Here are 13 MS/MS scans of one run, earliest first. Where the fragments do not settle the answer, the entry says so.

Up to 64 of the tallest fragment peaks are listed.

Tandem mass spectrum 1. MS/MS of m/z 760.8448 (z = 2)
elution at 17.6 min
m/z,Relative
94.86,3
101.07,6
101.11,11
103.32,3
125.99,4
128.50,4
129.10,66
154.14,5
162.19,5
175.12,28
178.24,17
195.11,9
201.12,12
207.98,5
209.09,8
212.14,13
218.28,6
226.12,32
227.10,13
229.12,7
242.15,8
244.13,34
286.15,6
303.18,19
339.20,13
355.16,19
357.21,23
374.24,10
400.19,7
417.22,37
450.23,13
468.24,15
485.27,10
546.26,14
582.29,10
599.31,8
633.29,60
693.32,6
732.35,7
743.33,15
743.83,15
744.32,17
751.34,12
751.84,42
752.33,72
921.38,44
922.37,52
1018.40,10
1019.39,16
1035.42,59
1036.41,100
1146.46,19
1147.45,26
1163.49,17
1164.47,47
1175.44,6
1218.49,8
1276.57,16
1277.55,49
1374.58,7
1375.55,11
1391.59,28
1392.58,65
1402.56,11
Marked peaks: imm(Q) at 101.07, a1 at 101.11, y1 at 175.12, int. DL-CO at 201.12, b2-H2O at 226.12, b2-NH3 at 227.10, int. DL at 229.12, int. LQ at 242.15, b2 at 244.13, y2-NH3 at 286.15, y2 at 303.18, b3-H2O at 339.20, b3 at 357.21, y3-NH3 at 400.19, y3 at 417.22, b4-NH3 at 468.24, b4 at 485.27, y4 at 546.26, b5-NH3 at 582.29, b5 at 599.31, y5 at 633.29, y6-H2O at 744.32, p-H2O^2+ at 751.84, p-NH3^2+ at 752.33, y7 at 922.37, y8-H2O at 1018.40, y8-NH3 at 1019.39, y8 at 1036.41, y9-H2O at 1146.46, y9-NH3 at 1147.45, y9 at 1164.47, y10 at 1277.55, y11-NH3 at 1375.55, y11 at 1392.58
Leading candidate: KDLQNC[Carbamidomethyl]Q[Deamidated]SENQR
Assignment confidence: 0.65
Close rivals: KDLQNC[Carbamidomethyl]QSENQR with an M+1 precursor (0.25); KDLQN[Deamidated]C[Carbamidomethyl]QSENQR (0.10)

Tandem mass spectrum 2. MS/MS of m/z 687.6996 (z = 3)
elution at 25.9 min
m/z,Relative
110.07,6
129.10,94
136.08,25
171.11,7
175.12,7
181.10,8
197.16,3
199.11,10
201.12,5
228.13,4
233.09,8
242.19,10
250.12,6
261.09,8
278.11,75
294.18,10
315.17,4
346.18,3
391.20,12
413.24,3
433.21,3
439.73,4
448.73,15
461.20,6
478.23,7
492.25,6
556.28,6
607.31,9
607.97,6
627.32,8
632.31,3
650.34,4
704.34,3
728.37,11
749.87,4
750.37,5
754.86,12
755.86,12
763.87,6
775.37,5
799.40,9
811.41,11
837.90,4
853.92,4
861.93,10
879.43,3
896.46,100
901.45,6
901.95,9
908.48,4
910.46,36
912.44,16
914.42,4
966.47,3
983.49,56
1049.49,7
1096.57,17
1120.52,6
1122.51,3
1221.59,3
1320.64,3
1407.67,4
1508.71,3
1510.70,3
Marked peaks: imm(H) at 110.07, y1-H2O at 129.10, b2 at 242.19, y2 at 294.18, int. PTIT at 413.24, y16^3+ at 607.31, y5 at 632.31, y12^2+ at 704.34, y13^2+ at 754.86, y6 at 775.37, y14^2+ at 811.41, y15^2+ at 861.93, y16-H2O^2+ at 901.45, y16-NH3^2+ at 901.95, y16^2+ at 910.46, y8 at 1049.49, y9 at 1120.52, y11 at 1320.64, y12 at 1407.67, y13 at 1508.71
Leading candidate: IKPTITSSLAHHE[Methyl]SNHFK
Assignment confidence: 0.90

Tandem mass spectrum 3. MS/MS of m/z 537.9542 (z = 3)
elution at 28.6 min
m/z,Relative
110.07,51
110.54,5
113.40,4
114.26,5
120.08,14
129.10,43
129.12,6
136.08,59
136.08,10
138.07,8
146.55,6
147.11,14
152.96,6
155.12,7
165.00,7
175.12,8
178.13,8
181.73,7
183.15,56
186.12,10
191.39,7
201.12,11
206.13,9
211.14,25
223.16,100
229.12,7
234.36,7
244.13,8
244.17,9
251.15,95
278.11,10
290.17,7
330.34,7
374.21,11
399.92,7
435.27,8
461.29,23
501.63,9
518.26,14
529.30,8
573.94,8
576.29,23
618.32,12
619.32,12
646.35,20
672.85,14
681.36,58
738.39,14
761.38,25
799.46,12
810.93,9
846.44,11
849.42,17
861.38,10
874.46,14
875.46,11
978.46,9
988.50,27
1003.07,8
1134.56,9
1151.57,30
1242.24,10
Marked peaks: no assignments
Leading candidate: unidentified

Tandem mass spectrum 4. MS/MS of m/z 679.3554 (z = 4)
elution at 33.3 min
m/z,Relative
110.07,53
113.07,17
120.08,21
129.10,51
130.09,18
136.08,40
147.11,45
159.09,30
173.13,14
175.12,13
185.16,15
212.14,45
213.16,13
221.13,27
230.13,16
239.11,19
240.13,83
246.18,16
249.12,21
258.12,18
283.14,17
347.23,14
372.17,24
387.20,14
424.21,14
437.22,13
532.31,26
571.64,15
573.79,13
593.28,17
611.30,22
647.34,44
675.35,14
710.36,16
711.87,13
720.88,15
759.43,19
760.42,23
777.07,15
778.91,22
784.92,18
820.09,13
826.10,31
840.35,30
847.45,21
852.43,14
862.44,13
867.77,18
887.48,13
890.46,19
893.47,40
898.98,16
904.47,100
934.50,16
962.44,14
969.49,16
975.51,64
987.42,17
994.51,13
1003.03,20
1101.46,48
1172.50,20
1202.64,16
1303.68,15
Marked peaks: imm(H) at 110.07, imm(F) at 120.08, y1-H2O at 129.10, y1-NH3 at 130.09, y1 at 147.11, a2 at 212.14, int. HT at 239.11, b2 at 240.13, y2 at 246.18, b7^3+ at 283.14, y3 at 347.23, int. FSH at 372.17, b3 at 387.20, b7^2+ at 424.21, int. HAID at 437.22, y5 at 532.31, b10^2+ at 573.79, b5-H2O at 593.28, b5 at 611.30, y6 at 647.34, b6 at 710.36, y14-H2O^2+ at 711.87, y14^2+ at 720.88, y7 at 760.42, y15^2+ at 784.92, y8 at 847.45, y17-NH3^2+ at 890.46, y17^2+ at 898.98, y9 at 904.47, b18-NH3^2+ at 969.49, y10 at 975.51, y19-NH3^2+ at 994.51, y19^2+ at 1003.03, y12 at 1202.64, y13 at 1303.68
Leading candidate: [Delta:H(2)C(2)]-VNFSHVHAIDKHTNLAGSIDNATVK
Assignment confidence: 0.90

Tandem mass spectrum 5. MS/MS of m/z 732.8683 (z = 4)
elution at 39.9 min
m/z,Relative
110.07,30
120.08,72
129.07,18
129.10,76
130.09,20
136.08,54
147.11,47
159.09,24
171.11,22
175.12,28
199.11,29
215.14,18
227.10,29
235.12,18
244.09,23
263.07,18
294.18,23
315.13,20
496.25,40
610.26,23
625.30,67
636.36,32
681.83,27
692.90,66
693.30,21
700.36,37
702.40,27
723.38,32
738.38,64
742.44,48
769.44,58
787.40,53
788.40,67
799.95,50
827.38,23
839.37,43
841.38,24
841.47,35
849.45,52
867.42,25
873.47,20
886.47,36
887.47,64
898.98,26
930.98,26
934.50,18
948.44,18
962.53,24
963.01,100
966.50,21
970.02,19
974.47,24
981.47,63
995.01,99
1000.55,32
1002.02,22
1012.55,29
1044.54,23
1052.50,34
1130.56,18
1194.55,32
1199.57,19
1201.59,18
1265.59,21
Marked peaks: imm(H) at 110.07, imm(F) at 120.08, y1 at 175.12, b2 at 235.12, int. GAD at 244.09, y10^2+ at 636.36, y11^2+ at 692.90, y5 at 702.40, y12^2+ at 742.44, y13^2+ at 799.95, b7 at 841.38, y14-CH4SO^2+ at 841.47, y14^2+ at 873.47, y15-CH4SO^2+ at 898.98, y15^2+ at 930.98, y16-CH4SO^2+ at 934.50, y17-CH4SO^2+ at 963.01, y16^2+ at 966.50, y17^2+ at 995.01, y18^2+ at 1044.54
Leading candidate: HPSE[Methyl]FTQVGADM[Oxidation]DVIVLEIDKENRR
Assignment confidence: 0.80

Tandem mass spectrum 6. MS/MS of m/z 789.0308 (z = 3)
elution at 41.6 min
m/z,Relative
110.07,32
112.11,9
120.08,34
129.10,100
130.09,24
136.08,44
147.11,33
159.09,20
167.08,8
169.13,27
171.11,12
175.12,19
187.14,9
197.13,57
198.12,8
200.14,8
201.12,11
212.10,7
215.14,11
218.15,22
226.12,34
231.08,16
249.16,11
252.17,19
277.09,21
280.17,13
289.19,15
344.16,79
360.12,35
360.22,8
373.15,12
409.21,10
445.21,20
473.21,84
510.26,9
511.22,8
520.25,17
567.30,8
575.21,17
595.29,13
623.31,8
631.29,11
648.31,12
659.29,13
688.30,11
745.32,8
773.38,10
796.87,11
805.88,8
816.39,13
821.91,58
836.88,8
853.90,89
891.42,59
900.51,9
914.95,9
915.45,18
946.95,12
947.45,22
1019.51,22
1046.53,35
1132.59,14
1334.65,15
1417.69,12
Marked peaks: y1-H2O at 129.10, y1-NH3 at 130.09, y1 at 147.11, imm(W) at 159.09, int. PQ-CO at 198.12, y2-H2O at 200.14, y2-NH3 at 201.12, y2 at 218.15, int. PQ at 226.12, y3 at 289.19, b3 at 344.16, y4 at 360.22, int. PQM[Oxidation] at 373.15, a4 at 445.21, b4 at 473.21, y9^2+ at 510.26, y5 at 520.25, int. PQM[Oxidation]SD at 575.21, y6-NH3 at 631.29, y6 at 648.31, b5 at 659.29, int. PQM[Oxidation]SDL at 688.30, y14-NH3^2+ at 796.87, y15-CH4SO^2+ at 821.91, y15^2+ at 853.90, y8 at 891.42, y16-CH4SO^2+ at 914.95, y16-CH4SO^2+ isotope at 915.45, y16^2+ at 946.95, y16^2+ isotope at 947.45, y9 at 1019.51, y10 at 1132.59, y12 at 1334.65, y13-CH4SO at 1417.69
Leading candidate: [Acetyl]-LGMEWPQM[Oxidation]SDLKGWQC[Carbamidomethyl]AAAK
Assignment confidence: 0.80

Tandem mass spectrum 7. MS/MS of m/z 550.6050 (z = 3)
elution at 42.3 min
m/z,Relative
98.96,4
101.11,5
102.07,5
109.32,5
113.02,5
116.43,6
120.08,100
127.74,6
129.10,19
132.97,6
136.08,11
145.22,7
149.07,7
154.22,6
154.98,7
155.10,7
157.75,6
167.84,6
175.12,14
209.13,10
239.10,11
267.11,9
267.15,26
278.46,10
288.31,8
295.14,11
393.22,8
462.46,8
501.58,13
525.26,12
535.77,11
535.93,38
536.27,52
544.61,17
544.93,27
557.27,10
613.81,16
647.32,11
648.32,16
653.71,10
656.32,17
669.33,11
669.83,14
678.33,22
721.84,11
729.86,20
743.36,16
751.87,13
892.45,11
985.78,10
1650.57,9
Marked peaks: imm(F) at 120.08, y1 at 175.12, a2 at 267.15, b2 at 295.14, y3 at 393.22, y13^3+ at 501.58, p-H2O^3+ at 544.61, p-NH3^3+ at 544.93, y10^2+ at 557.27, y11^2+ at 613.81, y12-H2O^2+ at 669.33, y12-NH3^2+ at 669.83, y12^2+ at 678.33, y13-NH3^2+ at 743.36, y13^2+ at 751.87
Leading candidate: FFELKPAATVDAFR, carrying a calcium ion in place of two protons (+37.947 Da) at an undetermined site
Assignment confidence: 0.40

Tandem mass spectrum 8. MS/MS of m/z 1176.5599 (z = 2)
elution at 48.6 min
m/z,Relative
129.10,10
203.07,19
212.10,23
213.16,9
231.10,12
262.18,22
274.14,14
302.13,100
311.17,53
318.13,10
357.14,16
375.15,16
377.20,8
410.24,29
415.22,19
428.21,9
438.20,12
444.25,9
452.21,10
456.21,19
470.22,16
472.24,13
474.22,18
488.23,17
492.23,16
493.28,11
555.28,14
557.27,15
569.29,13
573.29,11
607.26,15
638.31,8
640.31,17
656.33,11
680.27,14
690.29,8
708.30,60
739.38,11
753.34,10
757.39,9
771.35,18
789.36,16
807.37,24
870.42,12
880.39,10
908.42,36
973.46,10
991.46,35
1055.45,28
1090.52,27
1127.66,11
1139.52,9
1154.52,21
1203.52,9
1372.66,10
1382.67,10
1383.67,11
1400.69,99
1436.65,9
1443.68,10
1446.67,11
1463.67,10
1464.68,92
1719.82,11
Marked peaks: no assignments
Leading candidate: unidentified

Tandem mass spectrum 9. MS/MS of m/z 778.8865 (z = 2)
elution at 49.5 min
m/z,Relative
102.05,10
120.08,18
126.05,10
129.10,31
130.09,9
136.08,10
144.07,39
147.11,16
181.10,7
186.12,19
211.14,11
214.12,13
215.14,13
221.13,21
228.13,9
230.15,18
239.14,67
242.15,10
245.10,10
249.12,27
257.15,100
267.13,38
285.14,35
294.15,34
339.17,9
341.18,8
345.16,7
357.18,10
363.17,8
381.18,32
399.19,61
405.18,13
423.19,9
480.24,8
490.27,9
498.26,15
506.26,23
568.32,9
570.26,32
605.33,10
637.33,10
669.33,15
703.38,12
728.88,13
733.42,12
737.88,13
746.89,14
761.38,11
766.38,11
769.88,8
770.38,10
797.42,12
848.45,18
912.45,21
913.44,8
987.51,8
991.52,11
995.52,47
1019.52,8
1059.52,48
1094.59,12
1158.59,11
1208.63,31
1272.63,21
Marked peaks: imm(E) at 102.05, imm(F) at 120.08, y1-H2O at 129.10, y1-NH3 at 130.09, a1 at 144.07, y1 at 147.11, int. NV-CO at 186.12, int. NV at 214.12, int. IN at 228.13, y2-CH4SO at 230.15, a2 at 257.15, b2-H2O at 267.13, b2 at 285.14, y2 at 294.15, b3-H2O at 381.18, b3 at 399.19, y3-H2O at 405.18, y3 at 423.19, b4-H2O at 480.24, int. VFDK at 490.27, b4 at 498.26, y4-CH4SO at 506.26, y4 at 570.26, y5-CH4SO at 605.33, y5 at 669.33, y6-CH4SO at 733.42, p-CH4SO^2+ at 746.89, p-H2O^2+ at 769.88, p-H2O^2+ isotope at 770.38, y6 at 797.42, y7-CH4SO at 848.45, y7 at 912.45, b8 at 987.51, y8-CH4SO at 995.52, y8 at 1059.52, y9-CH4SO at 1094.59, y9 at 1158.59, y10-CH4SO at 1208.63, y10 at 1272.63
Leading candidate: [Acetyl]-EINVFDKVFEM[Oxidation]K
Assignment confidence: 0.60

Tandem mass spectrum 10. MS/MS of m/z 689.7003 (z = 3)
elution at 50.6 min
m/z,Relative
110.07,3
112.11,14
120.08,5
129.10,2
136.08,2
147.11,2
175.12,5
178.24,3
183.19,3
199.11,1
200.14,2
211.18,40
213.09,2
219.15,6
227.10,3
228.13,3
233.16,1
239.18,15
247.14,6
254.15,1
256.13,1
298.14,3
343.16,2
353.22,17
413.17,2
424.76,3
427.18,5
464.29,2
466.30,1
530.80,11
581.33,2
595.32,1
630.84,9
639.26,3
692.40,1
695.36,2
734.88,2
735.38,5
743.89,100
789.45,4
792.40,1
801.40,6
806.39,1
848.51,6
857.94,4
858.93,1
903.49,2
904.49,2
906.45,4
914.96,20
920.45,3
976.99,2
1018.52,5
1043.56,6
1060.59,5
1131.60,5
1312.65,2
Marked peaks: imm(Y) at 136.08, y1 at 175.12, int. PE-CO at 199.11, int. IN-CO at 200.14, a2 at 211.18, int. DP at 213.09, int. PE at 227.10, int. IN at 228.13, b2 at 239.18, int. PEA at 298.14, int. NLD at 343.16, b3 at 353.22, int. DPEA at 413.17, y7^2+ at 424.76, int. PEAE at 427.18, b4 at 466.30, y9^2+ at 530.80, b5 at 581.33, y10^2+ at 595.32, y11^2+ at 630.84, int. PEAEPD at 639.26, y12^2+ at 695.36, y13-H2O^2+ at 734.88, y13-NH3^2+ at 735.38, y13^2+ at 743.89, y14^2+ at 801.40, y7 at 848.51, y15^2+ at 857.94, y16-NH3^2+ at 906.45, y16^2+ at 914.96, y9-NH3 at 1043.56, y9 at 1060.59
Leading candidate: [Delta:H(2)C(2)]-VINLDPEAEPDIYGAIRR
Assignment confidence: 0.85

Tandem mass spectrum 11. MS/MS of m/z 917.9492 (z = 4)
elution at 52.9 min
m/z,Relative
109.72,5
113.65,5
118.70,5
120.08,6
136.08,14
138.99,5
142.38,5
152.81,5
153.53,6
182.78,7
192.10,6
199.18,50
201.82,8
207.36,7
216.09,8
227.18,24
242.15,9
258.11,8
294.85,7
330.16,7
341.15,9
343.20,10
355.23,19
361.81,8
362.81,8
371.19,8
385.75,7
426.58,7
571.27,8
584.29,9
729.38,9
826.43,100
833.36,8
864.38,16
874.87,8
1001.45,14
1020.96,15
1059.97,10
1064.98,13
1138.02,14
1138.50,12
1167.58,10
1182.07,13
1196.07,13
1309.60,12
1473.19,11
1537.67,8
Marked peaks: imm(F) at 120.08, imm(Y) at 136.08, a2 at 199.18, b2 at 227.18, int. IAG at 242.15, int. EQ at 258.11, b4 at 355.23, int. IEQ at 371.19, int. PTSGEV at 571.27, y6 at 729.38, y7 at 826.43, y18^2+ at 1020.96, y20^2+ at 1138.02
Leading candidate: IIAGIEQPTSGEVVFSPGYSVGYLPQDPPLNEEK and a potassium ion in place of a proton (+37.956 Da), position not fixed by the fragments
Assignment confidence: 0.40

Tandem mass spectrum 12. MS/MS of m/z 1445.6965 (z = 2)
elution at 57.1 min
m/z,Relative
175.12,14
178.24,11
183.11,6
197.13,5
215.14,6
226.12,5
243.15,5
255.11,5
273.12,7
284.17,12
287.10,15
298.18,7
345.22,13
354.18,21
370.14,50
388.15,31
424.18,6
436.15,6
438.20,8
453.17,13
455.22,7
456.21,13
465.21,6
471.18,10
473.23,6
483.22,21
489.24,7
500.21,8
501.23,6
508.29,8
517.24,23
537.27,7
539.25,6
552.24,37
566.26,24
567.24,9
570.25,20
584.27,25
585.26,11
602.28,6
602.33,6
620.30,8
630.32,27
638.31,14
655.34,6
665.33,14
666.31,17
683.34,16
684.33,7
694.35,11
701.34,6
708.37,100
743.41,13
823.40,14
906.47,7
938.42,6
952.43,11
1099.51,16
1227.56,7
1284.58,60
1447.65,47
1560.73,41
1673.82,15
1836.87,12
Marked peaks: no assignments
Leading candidate: no peptide assigned

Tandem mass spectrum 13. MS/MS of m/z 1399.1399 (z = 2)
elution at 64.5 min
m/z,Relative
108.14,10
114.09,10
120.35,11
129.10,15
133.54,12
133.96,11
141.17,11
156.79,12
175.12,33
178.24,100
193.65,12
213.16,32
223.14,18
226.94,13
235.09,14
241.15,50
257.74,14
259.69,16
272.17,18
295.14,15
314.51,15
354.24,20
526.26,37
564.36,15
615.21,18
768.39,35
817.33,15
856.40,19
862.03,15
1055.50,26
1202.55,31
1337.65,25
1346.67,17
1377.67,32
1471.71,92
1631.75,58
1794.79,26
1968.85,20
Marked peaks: a1 at 114.09, y1 at 175.12, a2 at 213.16, b2-H2O at 223.14, b2 at 241.15, b3 at 354.24, y4 at 526.26, y6 at 768.39, b8 at 856.40, y9 at 1055.50, y10 at 1202.55, y13 at 1471.71, y14 at 1631.75, y15 at 1794.79
Leading candidate: [Acetyl]-VVLTDGNDFYC[Carbamidomethyl]PATFTADEISYTR
Assignment confidence: 0.40

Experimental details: Source species: Prevotella intermedia ATCC 25611 = DSM 20706. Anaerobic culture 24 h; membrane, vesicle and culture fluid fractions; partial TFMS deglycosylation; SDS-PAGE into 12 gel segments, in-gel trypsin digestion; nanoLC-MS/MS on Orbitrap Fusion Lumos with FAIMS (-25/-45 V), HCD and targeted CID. Recorded for this sample: strain: ATCC 25611; medium: brain-heart infusion and tryptic soy broth with hemin, vitamin K and cysteine; time: 24 h growth. The proteins had been digested by trypsin. Which instrument? Orbitrap Fusion Lumos.